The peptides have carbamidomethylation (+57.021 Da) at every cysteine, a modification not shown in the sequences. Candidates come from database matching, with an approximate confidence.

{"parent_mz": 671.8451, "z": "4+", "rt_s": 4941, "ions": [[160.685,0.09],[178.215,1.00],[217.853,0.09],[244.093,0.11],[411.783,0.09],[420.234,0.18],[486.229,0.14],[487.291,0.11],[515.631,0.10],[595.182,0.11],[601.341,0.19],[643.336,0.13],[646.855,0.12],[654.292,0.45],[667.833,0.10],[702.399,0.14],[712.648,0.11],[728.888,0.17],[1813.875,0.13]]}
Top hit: RDFGLLHLEQTEK(gg)ECLNQLAR, 60% / another sequence or form, 40%
Marked peaks: 487.291 [y4+], 601.341 [y5+], 702.399 [b6+], 420.234 [b7++]

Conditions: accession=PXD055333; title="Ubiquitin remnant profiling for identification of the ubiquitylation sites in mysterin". Material from Homo sapiens was analysed. Recorded for this sample: strain: HEK293T; material: cells; extract: K-ε-GG ubiquitin remnant peptide enrichment. The protease used was trypsin. Which instrument and fragmentation? Orbitrap Fusion Lumos and HCD.